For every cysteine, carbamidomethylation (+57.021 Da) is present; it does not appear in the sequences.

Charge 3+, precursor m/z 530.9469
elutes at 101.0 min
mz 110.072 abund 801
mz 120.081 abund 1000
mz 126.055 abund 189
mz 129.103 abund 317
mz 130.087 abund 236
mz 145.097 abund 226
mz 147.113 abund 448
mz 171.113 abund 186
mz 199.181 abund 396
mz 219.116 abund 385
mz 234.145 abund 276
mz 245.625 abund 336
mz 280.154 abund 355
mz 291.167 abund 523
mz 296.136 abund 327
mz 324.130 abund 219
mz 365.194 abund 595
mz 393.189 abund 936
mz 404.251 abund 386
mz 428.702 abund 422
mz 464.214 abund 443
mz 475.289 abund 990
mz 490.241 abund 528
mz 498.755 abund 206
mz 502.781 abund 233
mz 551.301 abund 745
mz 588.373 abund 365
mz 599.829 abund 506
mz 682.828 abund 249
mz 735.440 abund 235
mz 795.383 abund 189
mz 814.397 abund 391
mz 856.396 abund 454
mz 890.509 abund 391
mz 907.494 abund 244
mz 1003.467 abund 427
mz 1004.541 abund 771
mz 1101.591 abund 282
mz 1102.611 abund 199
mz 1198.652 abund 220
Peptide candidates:
1. PSAHPPPGDFIALGSK | very high, 99%
Modified residues: none | Formula: C73H111N19O21 | Calculated mass: 1589.8202 Da | Precursor mass error: -0.8 ppm | Share of listed intensity explained: 78% | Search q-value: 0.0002 | From protein: Integrator complex subunit 1 (INTS1, A0A8V0Z496) | Protein positions: 18-33 | Taxon: Gallus gallus | Order not shown by the fragments: P1-H4, G8-D9
Matched peaks: {"110.072": "immonium H", "120.081": "immonium F", "129.103": "y1-H2O+", "130.087": "y1-NH3+", "147.113": "y1+", "171.113": "int(LG)", "234.145": "y2+", "245.625": "b5++", "291.167": "y3+", "296.136": "int(SAH)", "365.194": "a4+", "393.189": "b4+", "404.251": "y4+", "428.702": "b9++", "464.214": "int(PPPGD)", "475.289": "y5+", "490.241": "b5+", "551.301": "y11++", "588.373": "y6+", "599.829": "y12++", "735.440": "y7+", "856.396": "b9+", "907.494": "y9+", "1003.467": "b10+", "1004.541": "y10+", "1101.591": "y11+", "1198.652": "y12+"}

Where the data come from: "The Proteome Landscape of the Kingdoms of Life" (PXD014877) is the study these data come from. The sample: organism: Gallus gallus; fraction: high-pH fraction 7. Proteolysis was carried out with trypsin. These are HCD spectra acquired on Q Exactive.